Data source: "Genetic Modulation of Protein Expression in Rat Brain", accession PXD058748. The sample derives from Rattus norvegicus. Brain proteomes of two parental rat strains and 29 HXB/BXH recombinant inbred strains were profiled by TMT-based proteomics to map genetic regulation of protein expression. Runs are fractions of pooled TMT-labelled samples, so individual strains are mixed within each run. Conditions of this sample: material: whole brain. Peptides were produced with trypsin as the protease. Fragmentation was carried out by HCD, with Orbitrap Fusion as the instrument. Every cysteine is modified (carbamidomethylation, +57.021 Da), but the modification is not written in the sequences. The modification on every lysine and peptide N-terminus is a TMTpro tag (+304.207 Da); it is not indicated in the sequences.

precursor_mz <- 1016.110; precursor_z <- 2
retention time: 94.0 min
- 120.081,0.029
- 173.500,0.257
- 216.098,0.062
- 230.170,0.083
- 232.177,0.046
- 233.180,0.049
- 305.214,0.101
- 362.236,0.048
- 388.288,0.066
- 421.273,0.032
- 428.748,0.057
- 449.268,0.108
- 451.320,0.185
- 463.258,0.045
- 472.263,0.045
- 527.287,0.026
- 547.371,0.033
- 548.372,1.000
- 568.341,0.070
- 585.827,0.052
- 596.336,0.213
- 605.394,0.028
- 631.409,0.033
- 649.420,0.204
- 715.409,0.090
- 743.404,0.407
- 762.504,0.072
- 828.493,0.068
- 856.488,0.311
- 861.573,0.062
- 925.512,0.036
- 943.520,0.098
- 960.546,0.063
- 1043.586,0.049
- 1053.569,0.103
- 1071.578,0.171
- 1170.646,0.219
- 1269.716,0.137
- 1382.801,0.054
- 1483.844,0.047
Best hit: GSFFISQVVLTPK - 99%
Mods: only the fixed ones; Calculated mass: 2030.2061 Da; From protein: Phosphatidylinositol-specific phospholipase C, X domain containing 3 (Plcxd3, D4A1H2); Residues: 240-252; Organism: Rattus norvegicus; Precursor neutral mass: 2030.205 Da
Ions assigned: 120.081 imm. F; 216.098 int(SQ); 305.214 whole tag; 362.236 b1+; 421.273 a2+; 449.268 b2+; 451.320 y1+; 548.372 y2+; 568.341 a3+; 596.336 b3+; 631.409 y3-H2O+; 649.420 y3+; 715.409 a4+; 743.404 b4+; 762.504 y4+; 828.493 a5+; 856.488 b5+; 861.573 y5+; 925.512 b6-H2O+; 943.520 b6+; 1043.586 a7+; 1053.569 b7-H2O+; 1071.578 b7+; 1170.646 b8+; 1269.716 b9+; 1382.801 b10+; 1483.844 b11+